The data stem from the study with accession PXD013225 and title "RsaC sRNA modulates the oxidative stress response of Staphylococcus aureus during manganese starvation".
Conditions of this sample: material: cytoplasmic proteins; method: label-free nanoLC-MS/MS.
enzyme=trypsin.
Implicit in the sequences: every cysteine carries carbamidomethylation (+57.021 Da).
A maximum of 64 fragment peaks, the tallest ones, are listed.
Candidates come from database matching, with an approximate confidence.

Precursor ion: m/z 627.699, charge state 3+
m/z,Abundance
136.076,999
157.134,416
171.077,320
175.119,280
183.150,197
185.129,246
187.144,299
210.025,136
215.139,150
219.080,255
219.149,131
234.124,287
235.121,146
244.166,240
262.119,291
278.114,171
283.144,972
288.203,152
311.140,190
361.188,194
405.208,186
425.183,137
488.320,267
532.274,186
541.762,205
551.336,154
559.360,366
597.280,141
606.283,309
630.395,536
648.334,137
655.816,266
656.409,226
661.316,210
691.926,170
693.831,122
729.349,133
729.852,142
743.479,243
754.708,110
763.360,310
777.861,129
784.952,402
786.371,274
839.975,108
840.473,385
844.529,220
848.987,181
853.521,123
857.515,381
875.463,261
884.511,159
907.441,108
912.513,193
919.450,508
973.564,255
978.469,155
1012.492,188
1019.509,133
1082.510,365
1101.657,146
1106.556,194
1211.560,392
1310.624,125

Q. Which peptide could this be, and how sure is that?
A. LAQGEAPIKETLAASLIR
Confidence: 0.99

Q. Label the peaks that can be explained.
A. [(157.134, "a2"), (175.119, "y1"), (185.129, "b2"), (288.203, "y2"), (488.320, "y4"), (551.336, "y10++"), (559.360, "y5"), (630.395, "y6"), (656.409, "y12++"), (691.926, "y13++"), (743.479, "y7"), (784.952, "y15++"), (839.975, "y16-H2O++"), (840.473, "y16-NH3++"), (844.529, "y8"), (848.987, "y16++"), (884.511, "y17++"), (973.564, "y9"), (1101.657, "y10")]
Probably co-isolated: FYNFVEYGVDKDTER [z=3] - b2 311.140, y3 405.208, b3 425.183, y5 648.334, y6 763.360, y8 919.450, y9 1082.510, y10 1211.560, y11 1310.624